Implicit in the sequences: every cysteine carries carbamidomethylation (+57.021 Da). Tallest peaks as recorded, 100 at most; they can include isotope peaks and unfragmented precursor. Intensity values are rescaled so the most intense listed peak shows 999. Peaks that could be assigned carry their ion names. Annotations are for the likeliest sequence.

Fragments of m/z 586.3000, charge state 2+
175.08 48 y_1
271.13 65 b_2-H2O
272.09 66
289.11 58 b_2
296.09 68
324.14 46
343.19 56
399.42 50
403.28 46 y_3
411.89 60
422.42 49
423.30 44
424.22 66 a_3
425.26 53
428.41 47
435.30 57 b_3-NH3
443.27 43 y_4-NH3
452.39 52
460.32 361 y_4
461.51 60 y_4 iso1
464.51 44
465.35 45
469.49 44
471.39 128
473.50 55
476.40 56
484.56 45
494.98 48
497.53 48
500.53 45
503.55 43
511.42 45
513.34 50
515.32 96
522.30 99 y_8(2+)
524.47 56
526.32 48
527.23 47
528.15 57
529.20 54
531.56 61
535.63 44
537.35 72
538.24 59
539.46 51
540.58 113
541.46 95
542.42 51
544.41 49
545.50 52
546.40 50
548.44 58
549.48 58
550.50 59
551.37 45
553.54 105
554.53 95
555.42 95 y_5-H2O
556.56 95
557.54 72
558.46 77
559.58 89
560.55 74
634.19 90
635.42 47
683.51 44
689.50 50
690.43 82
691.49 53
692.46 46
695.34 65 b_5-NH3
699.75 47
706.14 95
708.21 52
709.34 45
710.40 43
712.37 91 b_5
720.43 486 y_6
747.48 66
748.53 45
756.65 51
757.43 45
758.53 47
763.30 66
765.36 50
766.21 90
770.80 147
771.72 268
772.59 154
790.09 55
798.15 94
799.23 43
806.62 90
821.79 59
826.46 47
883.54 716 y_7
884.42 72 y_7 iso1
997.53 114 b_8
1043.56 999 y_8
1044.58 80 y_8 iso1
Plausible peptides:
#1 KCYFLGIDR (confidence 95%)
Modifications: only the fixed ones; Elemental formula: C53H82N14O14S; Calculated mass: 1170.5856 Da; Precursor mass error: -0.1 ppm; Matched intensity: 41%; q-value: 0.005; Neutral mass: 1170.585 Da; Order taken from the database: F4-L5, I7-D8

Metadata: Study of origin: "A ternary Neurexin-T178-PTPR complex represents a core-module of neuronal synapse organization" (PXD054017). The study's record names Mus musculus and Rattus norvegicus. Sample conditions: material: brain membrane fraction; treatment: affinity purification with anti-NRX1-3; method: Orbitrap Elite, CID top10. Proteolysis was carried out with trypsin. Fragmentation was done with CID. Low-resolution MS/MS; allow 0.5 m/z on fragment masses.